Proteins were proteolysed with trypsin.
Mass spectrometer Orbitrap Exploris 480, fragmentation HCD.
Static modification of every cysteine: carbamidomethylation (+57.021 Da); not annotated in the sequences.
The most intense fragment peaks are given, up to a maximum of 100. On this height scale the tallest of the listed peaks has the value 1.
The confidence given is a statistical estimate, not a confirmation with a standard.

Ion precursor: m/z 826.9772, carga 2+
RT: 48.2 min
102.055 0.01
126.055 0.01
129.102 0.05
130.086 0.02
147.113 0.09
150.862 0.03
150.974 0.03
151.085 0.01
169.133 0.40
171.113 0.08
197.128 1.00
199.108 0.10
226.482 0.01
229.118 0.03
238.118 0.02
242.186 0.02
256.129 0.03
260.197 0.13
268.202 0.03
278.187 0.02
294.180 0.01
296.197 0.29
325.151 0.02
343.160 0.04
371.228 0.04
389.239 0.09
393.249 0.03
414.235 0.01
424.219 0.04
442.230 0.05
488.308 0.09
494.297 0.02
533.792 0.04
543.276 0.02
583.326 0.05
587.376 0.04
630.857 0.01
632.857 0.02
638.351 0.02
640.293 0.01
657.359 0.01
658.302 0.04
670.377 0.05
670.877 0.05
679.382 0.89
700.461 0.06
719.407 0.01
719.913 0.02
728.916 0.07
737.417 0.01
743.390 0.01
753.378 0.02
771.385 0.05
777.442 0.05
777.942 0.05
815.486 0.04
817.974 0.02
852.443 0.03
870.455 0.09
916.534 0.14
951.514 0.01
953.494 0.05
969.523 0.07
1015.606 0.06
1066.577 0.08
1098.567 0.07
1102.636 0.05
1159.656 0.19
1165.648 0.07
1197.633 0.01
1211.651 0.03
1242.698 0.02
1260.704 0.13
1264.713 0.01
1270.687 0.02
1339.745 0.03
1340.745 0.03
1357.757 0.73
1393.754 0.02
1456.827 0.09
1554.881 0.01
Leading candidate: VPVPTGSVTDLVVELK
Match confidence: firm
Other contenders: none
Modified residues: none
Chemical formula: C75H129N17O24
Calculated mass: 1651.9396 Da
Precursor error: +0.1 ppm
Intensity explained: 88%
Cleavages seen: 15 of 15
Protein: Glyceraldehyde-3-phosphate dehydrogenase (gap, A0A2A2UIN4)
Position in protein: 235-250
Species: Streptomyces albidoflavus
Peak assignments:
b2 197.128
y13 2+ 679.382
y13 1357.757
a2 169.133
b3 296.197
y11 1159.656
y8 916.534
y2 260.197
y12 1260.704
internal PT 199.108
y3 389.239
y14 1456.827
y1 147.113
y4 488.308
b11 1066.577
internal PT-CO 171.113
b12 1165.648
y14 2+ 728.916
y6 700.461
y9 1015.606
b10 953.494
y13-H2O 2+ 13C 670.877
y15 2+ 13C 777.942
y13-H2O 2+ 670.377
y10 1102.636
y1-H2O 129.102
internal PTGSV 442.230
y15 2+ 777.442
y5 587.376
y7 815.486
y3-H2O 371.228
internal PTGS 343.160
b4 393.249
a3 268.202
internal DL 229.118
y13-H2O 13C 1340.745
y13-H2O 1339.745
internal PTG 256.129
b7 638.351
internal PTG-H2O 238.118
b5 494.297
y1-NH3 130.086
b3-H2O 278.187
internal PTGSVT 543.276
y2-H2O 242.186
p-H2O 2+ 817.974
b14 1393.754
y14-H2O 2+ 719.913
y12-H2O 1242.698
b13 1264.713
b8 737.417
Imm-E 102.055
internal PVP 294.180
b8-H2O 719.407
y12 2+ 630.857